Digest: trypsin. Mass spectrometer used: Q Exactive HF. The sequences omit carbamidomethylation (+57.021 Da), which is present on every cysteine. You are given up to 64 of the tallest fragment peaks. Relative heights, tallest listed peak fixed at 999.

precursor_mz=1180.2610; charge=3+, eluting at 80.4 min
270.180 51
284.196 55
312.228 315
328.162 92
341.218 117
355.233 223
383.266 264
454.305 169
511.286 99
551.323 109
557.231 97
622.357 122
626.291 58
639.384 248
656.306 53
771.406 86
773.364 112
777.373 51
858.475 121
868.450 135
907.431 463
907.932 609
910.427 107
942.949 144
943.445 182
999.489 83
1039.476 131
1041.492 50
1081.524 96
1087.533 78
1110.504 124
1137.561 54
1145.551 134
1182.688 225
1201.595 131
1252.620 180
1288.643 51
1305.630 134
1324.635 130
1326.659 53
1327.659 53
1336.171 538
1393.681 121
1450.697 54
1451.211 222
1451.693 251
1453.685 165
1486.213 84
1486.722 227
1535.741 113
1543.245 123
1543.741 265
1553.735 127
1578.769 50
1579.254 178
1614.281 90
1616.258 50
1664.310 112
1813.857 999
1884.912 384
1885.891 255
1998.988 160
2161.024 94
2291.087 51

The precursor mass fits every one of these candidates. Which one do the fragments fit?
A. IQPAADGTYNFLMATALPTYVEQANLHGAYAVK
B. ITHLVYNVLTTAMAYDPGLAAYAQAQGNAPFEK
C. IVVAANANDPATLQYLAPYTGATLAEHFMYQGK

Candidate C.

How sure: confident
Fragment ions:
| m/z | ion |
|---|---|
| 1813.857 | y16 |
| 907.932 | y16^2+ isotope |
| 1336.171 | y24^2+ |
| 907.431 | y16^2+ |
| 1884.912 | y17 |
| 312.228 | b3 |
| 1543.741 | y28^2+ isotope |
| 383.266 | b4 |
| 639.384 | b7 |
| 1486.722 | y27^2+ isotope |
| 943.445 | y17^2+ isotope |
| 454.305 | b5 |
| 942.949 | y17^2+ |
| 868.450 | b9 |
| 1201.595 | y21^2+ |
| 1039.476 | y8 |
| 1324.635 | y11 |
| 1553.735 | y14 |
| 1110.504 | y9 |
| 1543.245 | y28^2+ |
| 622.357 | b7-NH3 |
| 1393.681 | y25^2+ |
| 341.218 | int(VVAA) |
| 1535.741 | y14-H2O |
| 773.364 | y6 |
| 551.323 | b6-NH3 |
| 910.427 | y7 |
| 511.286 | int(PATLQ) |
| 2161.024 | y19 |
| 328.162 | int(AANA) |
| 1614.281 | y30^2+ |
| 1486.213 | y27^2+ |
| 999.489 | y18^2+ |
| 626.291 | y5 |
| 1450.697 | y26^2+ |
| 1327.659 | y24-NH3^2+ |
| 270.180 | int(VVA) |
| 777.373 | y14^2+ |
| 1578.769 | y29^2+ |